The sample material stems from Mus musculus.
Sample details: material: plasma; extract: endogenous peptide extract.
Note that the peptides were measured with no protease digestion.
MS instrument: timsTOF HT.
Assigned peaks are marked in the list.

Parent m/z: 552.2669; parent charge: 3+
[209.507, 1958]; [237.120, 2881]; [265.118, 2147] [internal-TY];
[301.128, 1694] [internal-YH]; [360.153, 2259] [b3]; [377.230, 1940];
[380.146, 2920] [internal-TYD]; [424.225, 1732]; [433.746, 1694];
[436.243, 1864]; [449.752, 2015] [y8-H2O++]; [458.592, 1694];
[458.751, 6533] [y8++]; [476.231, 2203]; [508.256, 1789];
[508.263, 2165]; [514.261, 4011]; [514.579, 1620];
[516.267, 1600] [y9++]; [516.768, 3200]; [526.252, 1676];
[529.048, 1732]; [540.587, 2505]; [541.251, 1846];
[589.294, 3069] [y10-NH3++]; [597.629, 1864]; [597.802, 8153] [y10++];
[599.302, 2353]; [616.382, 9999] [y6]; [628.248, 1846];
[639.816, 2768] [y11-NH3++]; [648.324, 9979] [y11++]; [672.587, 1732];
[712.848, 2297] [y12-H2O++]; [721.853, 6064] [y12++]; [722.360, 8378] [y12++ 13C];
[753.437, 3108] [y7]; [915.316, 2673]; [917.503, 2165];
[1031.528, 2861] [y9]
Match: DPFTYDYHTLRIGG 99%
Modifications: none; Calculated monoisotopic mass: 1653.7787 Da; Mass error: +0.1 ppm; Backbone bonds with an ion: 7 of 13; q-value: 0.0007; Taxon: Mus musculus; Measured neutral mass: 1653.779 Da; Residues the ladder does not order: D1-P2, T9-G14